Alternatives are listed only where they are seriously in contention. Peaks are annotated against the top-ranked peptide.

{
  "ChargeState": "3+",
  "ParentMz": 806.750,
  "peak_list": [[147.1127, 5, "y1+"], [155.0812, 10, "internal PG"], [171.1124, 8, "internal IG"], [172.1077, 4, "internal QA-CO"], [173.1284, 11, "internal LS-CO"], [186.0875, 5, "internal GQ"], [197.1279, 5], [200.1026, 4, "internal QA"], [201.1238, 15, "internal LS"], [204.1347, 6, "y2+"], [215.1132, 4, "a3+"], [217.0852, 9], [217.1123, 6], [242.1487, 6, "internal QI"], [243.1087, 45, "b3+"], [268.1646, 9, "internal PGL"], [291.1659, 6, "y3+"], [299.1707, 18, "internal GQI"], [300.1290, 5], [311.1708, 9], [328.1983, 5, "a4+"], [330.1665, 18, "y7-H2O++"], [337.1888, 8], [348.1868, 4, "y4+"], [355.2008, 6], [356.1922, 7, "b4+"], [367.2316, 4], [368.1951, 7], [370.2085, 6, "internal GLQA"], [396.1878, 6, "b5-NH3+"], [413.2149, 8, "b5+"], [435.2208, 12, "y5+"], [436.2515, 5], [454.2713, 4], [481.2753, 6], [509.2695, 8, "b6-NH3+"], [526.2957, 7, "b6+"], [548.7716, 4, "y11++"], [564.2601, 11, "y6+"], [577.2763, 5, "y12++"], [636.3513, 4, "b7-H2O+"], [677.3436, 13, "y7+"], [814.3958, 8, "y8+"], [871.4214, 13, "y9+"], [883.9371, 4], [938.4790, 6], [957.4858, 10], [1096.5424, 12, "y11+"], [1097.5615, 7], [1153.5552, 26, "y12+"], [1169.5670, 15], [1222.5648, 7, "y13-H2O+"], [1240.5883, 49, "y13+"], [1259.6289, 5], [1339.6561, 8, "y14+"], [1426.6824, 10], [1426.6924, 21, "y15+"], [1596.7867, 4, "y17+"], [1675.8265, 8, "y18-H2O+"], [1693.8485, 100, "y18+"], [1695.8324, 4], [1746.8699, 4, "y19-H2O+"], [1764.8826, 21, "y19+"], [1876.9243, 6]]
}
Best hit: GGQIGLQAPGLSVSGPQGHLESGSGK (prob. 0.99)
Mods: none
Calculated mass: 2417.2299 Da
Backbone bonds with an ion: 21 of 25
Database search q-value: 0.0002
Protein match: Neuroblast differentiation-associated protein AHNAK (AHNAK, Q09666)
Protein positions: 5630-5655
Species: Homo sapiens
Observed mass: 2417.228 Da
Order not shown by the fragments: G1-Q3, G10-L11, P16-Q17

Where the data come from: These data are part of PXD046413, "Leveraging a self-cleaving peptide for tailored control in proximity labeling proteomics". Organism of origin: Homo sapiens. The proteins had been digested by trypsin. The instrument in this experiment was Q Exactive HF. Fragments with a clear isotope pattern were recalculated as singly charged ions.